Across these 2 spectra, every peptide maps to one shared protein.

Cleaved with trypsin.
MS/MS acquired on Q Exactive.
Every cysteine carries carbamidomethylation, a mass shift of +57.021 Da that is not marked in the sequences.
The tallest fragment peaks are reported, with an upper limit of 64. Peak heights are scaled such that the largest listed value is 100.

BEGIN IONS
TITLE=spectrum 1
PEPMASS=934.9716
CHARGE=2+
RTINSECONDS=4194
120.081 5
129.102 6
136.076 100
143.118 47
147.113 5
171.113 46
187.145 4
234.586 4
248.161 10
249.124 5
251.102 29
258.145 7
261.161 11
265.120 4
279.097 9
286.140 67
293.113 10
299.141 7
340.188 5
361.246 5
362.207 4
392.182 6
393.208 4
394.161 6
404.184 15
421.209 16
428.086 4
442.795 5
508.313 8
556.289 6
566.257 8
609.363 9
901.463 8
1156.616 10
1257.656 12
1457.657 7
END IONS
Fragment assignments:
ion	m/z
y1 +K	147.113
y2 +T	248.161
y3 +L	361.246
y4 +F	508.313
y5 +T	609.363
y7 +YE	901.463
y10 +GVV	1156.616
y11 +T	1257.656
b2 +GL	171.113
b3 +D	286.140
y1-H2O	129.102
a2	143.118
a3	258.145
internal TF	249.124
internal DY-CO	251.102
internal FL	261.161
internal YT	265.120
internal DY	279.097
internal YE	293.113
internal VVY	362.207
internal LDY	392.182
internal YET	394.161
internal YTGV	421.209
F immonium	120.081
Y immonium	136.076
Proposed peptides: {"GLDYYTGVVYETFLTK": "99%"}

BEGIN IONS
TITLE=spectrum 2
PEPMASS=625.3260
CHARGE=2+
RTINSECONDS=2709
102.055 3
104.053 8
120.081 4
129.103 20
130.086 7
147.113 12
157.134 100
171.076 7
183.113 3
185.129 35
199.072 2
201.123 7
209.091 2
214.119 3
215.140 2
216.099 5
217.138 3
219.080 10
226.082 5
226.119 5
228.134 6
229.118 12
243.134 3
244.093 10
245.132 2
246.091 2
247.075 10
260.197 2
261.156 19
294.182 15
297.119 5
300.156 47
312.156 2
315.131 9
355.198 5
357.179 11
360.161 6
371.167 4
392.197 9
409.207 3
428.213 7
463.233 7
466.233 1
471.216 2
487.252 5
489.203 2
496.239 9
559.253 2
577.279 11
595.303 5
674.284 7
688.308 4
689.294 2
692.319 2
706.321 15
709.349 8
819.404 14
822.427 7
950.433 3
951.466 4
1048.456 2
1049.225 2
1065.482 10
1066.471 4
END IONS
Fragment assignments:
ion	m/z
y1 +K	147.113
y2 +F	294.182
y3 +D	409.207
y4 +S	496.239
y5 +V	595.303
y6 +N	709.349
y7 +L	822.427
y8 +E	951.466
b2 +AL	185.129
b4 +NE	428.213
y1-H2O	129.103
y1-NH3	130.086
y6-NH3	692.319
a2	157.134
internal LNE	357.179
internal NELN	471.216
E immonium	102.055
F immonium	120.081
Proposed peptides: {"ALNELNVSDFK": "99%"}

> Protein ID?
Histidine--tRNA ligase (hisS, S5ZN09, Treponema pedis).

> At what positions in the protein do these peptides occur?
ALNELNVSDFK (150-160), GLDYYTGVVYETFLTK (278-293).

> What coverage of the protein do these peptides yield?
Sequence coverage is 6% (27 of 444 residues).